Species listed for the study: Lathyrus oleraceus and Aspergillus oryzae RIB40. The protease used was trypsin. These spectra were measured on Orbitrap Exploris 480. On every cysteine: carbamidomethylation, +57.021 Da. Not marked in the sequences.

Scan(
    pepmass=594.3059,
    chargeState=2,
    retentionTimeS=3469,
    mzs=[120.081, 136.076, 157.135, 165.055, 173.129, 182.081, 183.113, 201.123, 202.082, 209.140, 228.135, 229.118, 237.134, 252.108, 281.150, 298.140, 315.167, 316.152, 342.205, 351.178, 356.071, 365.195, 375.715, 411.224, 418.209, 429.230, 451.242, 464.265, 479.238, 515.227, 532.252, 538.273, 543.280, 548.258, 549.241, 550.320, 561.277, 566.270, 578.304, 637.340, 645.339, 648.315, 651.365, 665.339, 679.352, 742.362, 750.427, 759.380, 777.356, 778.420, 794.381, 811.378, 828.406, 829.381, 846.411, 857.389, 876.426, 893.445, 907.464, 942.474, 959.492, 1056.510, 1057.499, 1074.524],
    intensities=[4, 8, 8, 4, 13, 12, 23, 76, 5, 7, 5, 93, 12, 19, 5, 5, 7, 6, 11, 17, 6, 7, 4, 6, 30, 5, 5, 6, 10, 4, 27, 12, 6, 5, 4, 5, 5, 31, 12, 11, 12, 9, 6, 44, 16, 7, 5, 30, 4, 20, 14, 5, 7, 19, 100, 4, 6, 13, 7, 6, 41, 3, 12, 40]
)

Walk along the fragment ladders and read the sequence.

The precursor ion (m/z 594.3059, charge 2+) has a neutral mass of 1186.597 Da.

We read the y series from the C-terminus, starting from water plus a proton (19.018):
y1 182.081: +163.063 = Y
y2 281.150: +99.069 = V
y3 418.209: +137.059 = H
y4 532.252: +114.043 = N
y5 645.339: +113.087 = L/I
y6 759.380: +114.041 = N
y7 846.411: +87.031 = S
y8 959.492: +113.081 = L/I
y9 1074.524: +115.032 = D
Interval from the last y ion to the full peptide (MH+): 113.08 = L/I

With a proton (1.007) as the starting point, the b ladder from the N-terminus reads:
b2 229.118: +228.111 = a gap (could be D + L/I, or E + V, or M + P, in either order)
b3 342.205: +113.087 = L/I
b4 429.230: +87.025 = S
b5 543.280: +114.050 = N
b? 907.464: +364.184 = an open gap
Subtracting water and the last b ion from MH+: 262.13 = a gap (could be V + Y, in either order)

So the match is LDISNLNHVY, and its mass works out to 1186.598 Da. The mass differences alone cannot distinguish L from I.

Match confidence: 99%
Peak labels: y7 (846.411), b2 (229.118), a2 (201.123), y8 (959.492), y9 (1074.524), y3 (418.209), y6 (759.380), y4 (532.252), internal NH (252.108), y7-NH3 (829.381), internal NHV (351.178), y9-NH3 (1057.499), y5 (645.339), internal HV (237.134), y1 (182.081), b3 (342.205), internal NLNH (479.238), immonium Y (136.076), internal ISN (315.167), internal LNH (365.195), internal HV-CO (209.140), y7-H2O (828.406), b8 (907.464), b4-H2O (411.224), b5 (543.280), internal DIS (316.152), y8-NH3 (942.474), internal LNHV (464.265), internal SN (202.082), internal DIS-H2O (298.140), internal NL (228.135), y2 (281.150), b4 (429.230), y4-NH3 (515.227), y9-H2O (1056.510)